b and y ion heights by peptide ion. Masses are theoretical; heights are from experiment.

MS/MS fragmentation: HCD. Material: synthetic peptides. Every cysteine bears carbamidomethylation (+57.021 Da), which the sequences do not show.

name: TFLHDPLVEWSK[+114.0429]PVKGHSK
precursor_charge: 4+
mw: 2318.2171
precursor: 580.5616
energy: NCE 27
moz: [147.1128,234.1448,249.1234,307.6503,356.1767,371.2037,376.7243,412.7187,423.2350,428.2252,462.2529,466.2492,497.7932,499.2664,526.7742,541.3093,556.3202,569.3176,614.2933,634.3489,653.3463,691.0410,698.8702,711.3461,740.0638,748.4044,752.4413,784.3988,824.4301,853.4728,910.9863,923.4985,1052.5411,1081.6113]
relInt: [4,4,6,2,5,2,5,7,3,5,6,2,8,9,3,38,2,6,15,79,5,16,100,11,3,51,20,2,55,7,4,15,12,3]
ann: ["y1","y2","b2","b5^2","b6^2","y3","y7^2","b7^2","y10^3","y4","b8^2","y11^3","y8^2","b4","b9^2","y9^2","y5","y14^3","b5","y10^2","y16^3","y17^3","y11^2","b6","y18^3","y12^2","y7","b12^2","b7","y14^2","y15^2","b8","b9","y9"]

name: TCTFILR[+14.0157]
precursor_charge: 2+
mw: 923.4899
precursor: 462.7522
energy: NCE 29
moz: [189.1346,262.0856,281.6892,302.2187,363.1333,412.2284,415.3027,562.3712,663.4188,823.4495]
relInt: [22,22,4,12,3,6,21,41,100,8]
ann: ["y1","b2","y4^2","y2","b3","y6^2","y3","y4","y5","y6"]

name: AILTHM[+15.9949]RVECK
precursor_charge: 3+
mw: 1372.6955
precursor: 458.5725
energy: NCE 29
moz: [147.1128,185.1284,298.2125,307.1435,419.6991,436.1860,488.2286,534.2869,535.2545,538.7524,595.2944,614.3022,651.8365,691.3556,838.3910,975.4499]
relInt: [7,23,2,15,4,1,27,1,2,45,100,1,5,3,4,2]
ann: ["y1","b2","b3","y2","y6^2","y3","y7^2","b9^2","y4","y8^2","y9^2","b10^2","y10^2","y5","y6","y7"]

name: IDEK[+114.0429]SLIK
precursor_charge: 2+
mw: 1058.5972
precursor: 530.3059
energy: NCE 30
moz: [147.1128,229.1183,260.1969,358.1609,373.2809,416.2504,460.3130,473.7638,600.2988,687.3308,702.4509,800.4149,831.4935,913.4989,946.5204]
relInt: [34,30,13,4,4,7,15,13,4,5,19,13,44,9,100]
ann: ["y1","b2","y2","b3","y3","y6^2","y4","y7^2","b4","b5","y5","b6","y6","b7","y7"]

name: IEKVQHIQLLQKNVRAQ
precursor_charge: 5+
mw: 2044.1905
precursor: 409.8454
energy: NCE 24
moz: [147.0764,218.1135,243.1339,326.1907,358.2141,368.2110,374.2146,422.2434,424.7531,437.6016,473.2831,478.7854,488.7823,535.3275,545.3244,558.9969,587.3260,599.3568,601.8664,715.4210,735.4148]
relInt: [42,4,13,5,11,16,20,15,9,11,29,27,100,31,24,18,33,13,5,11,5]
ann: ["y1","y2","b2","b8^3","y6^2","b6^2","y3","y7^2","b7^2","y11^3","y4","y8^2","b8^2","y9^2","b9^2","y14^3","y5","y10^2","b10^2","y6","b6"]

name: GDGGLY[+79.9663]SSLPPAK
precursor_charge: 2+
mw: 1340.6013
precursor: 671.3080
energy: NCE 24
moz: [147.1128,287.0986,315.2027,400.1827,412.2554,525.3395,528.2623,556.7730,585.2838,612.3715,643.2123,699.4036,817.2764,930.3605,942.4332,1055.5173,1112.5387,1169.5602]
relInt: [7,6,10,10,100,2,14,10,19,2,3,24,2,18,51,8,2,2]
ann: ["y1","b4","y3","b5","y4","y5","y9^2","y10^2","y11^2","y6","b6","y7","b8","b9","y8","y9","y10","y11"]

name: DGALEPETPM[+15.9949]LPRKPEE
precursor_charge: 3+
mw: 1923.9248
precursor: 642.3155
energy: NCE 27
moz: [148.0604,173.0557,244.0928,357.1768,374.1558,486.2195,556.7921,607.3159,671.8372,720.3636,755.4046,776.3954,784.8849,841.4269,868.4887,1112.5769]
relInt: [3,9,33,9,3,9,10,12,3,100,5,10,16,7,1,6]
ann: ["y1","b2","b3","b4","y3","b5","y9^2","y10^2","y11^2","y12^2","y6","b14^2","y13^2","y14^2","y7","y9"]

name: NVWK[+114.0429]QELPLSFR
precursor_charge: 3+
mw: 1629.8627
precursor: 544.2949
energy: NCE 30
moz: [175.1190,214.1186,310.1818,322.1874,400.1979,409.2194,450.2221,522.3035,616.3433,619.3562,642.3358,709.3830,732.4403,758.9172,770.3944,861.4828,899.4370,989.5414,1012.5211]
relInt: [4,10,30,2,4,11,3,11,3,100,3,8,6,1,2,7,11,7,3]
ann: ["y1","b2","y5^2","y2","b3","y3","b6^2","y4","y9^2","y5","b4","y10^2","y6","y11^2","b5","y7","b6","y8","b7"]

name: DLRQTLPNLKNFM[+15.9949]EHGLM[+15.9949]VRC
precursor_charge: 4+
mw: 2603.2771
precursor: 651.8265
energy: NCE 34
moz: [179.0485,229.1183,257.1426,307.6665,335.1496,364.2085,385.2194,434.2180,444.7126,513.2780,518.5722,556.2669,581.2534,594.2812,614.3256,618.6490,626.6321,637.6562,647.3673,656.2858,694.3375,713.3073,727.4097,751.3589,777.3547,833.8967,858.9406,888.4178,890.9182,938.5054,1012.5228,1051.5895]
relInt: [100,54,2,16,8,8,10,8,16,12,6,4,12,6,82,8,16,6,12,8,10,32,96,48,26,10,10,12,12,38,6,16]
ann: ["y1","b2","b4^2","b5^2","y2","b6^2","b3","y3","y7^2","b4","y12^3","y13^3","y4","y14^3","b5","b15^3","y15^3","b16^3","b11^2","y10^2","y5","y11^2","b6","y6","y12^2","y13^2","b14^2","y7","y14^2","b8","b17^2","b9"]